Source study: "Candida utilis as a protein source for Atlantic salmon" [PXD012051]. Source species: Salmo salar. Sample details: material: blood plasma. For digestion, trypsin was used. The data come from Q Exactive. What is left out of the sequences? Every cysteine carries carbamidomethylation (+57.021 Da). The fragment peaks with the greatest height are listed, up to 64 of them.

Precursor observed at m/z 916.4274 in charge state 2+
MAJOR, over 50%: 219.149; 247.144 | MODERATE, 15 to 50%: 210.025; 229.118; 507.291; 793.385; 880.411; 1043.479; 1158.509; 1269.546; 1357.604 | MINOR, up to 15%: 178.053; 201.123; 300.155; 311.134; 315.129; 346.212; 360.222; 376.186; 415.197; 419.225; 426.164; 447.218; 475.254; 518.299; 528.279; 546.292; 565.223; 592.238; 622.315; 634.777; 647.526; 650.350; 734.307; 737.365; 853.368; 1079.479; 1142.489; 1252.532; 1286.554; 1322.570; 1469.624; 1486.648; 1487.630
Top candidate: VFVEAQDYSGNDFNVK, almost certain
Formula: C82H118N20O28
Calculated mass: 1830.8424 Da
Precursor mass error: -1.2 ppm
Intensity explained: 79%
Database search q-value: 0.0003
Source protein: Complement C3 isoform X1 (LOC106564830, A0A1S3L7F1)
Position in protein: 42-57
Protein's organism: Salmo salar
Peak identities:
  247.14 b2+
  219.15 a2+
  880.41 y8+
  1043.48 y9+
  1158.51 y10+
  507.29 y4+
  229.12 internal VE
  793.39 y7+
  1357.60 y12+
  1269.55 y11-NH3+
  360.22 y3+
  300.16 internal VEA
  346.21 b3+
  376.19 internal FVE
  1286.55 y11+
  201.12 internal VE-CO
  622.32 y5+
  475.25 b4+
  315.13 internal AQD
  1486.65 y13+
  1469.62 y13-NH3+
  528.28 b5-H2O+
  546.29 b5+
  1079.48 b10-NH3+
  518.30 a5+
  634.78 y11-H2O++